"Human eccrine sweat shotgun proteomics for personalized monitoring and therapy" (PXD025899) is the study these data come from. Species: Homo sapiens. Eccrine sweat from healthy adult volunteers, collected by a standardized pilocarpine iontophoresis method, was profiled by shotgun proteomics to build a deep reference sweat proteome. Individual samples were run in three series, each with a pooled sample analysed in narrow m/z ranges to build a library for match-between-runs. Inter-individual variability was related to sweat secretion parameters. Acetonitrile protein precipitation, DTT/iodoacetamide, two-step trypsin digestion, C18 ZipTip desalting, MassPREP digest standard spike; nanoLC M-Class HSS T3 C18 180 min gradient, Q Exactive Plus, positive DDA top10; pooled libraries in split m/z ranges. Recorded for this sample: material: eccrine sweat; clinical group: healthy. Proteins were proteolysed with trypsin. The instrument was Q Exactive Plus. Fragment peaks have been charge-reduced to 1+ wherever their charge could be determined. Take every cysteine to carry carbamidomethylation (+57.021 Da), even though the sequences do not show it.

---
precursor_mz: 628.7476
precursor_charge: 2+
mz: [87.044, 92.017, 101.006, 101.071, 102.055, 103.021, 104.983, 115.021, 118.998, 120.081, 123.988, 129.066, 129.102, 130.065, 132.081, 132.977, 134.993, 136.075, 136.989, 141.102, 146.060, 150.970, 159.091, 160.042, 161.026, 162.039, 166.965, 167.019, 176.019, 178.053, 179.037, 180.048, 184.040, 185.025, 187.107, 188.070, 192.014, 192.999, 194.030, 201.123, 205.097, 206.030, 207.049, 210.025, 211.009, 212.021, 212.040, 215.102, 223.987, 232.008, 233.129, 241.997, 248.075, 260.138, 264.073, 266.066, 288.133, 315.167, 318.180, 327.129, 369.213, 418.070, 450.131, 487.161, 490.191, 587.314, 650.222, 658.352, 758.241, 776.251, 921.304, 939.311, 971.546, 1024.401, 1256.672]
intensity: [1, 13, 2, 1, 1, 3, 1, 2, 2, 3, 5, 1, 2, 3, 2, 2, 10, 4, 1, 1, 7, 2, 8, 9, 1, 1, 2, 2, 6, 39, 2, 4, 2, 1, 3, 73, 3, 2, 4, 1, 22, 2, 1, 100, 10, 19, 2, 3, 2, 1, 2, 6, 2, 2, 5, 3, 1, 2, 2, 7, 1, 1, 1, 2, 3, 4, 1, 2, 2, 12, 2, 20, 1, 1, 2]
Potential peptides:
1. YPGGDCSSDIW (75%)
Precursor neutral mass: 1255.481 Da
Interpreted peaks:
136.075,Imm-Y
159.091,Imm-W
205.097,y1
233.129,a2
318.180,y2
490.191,b5
650.222,b6
921.304,b9-H2O
939.311,b9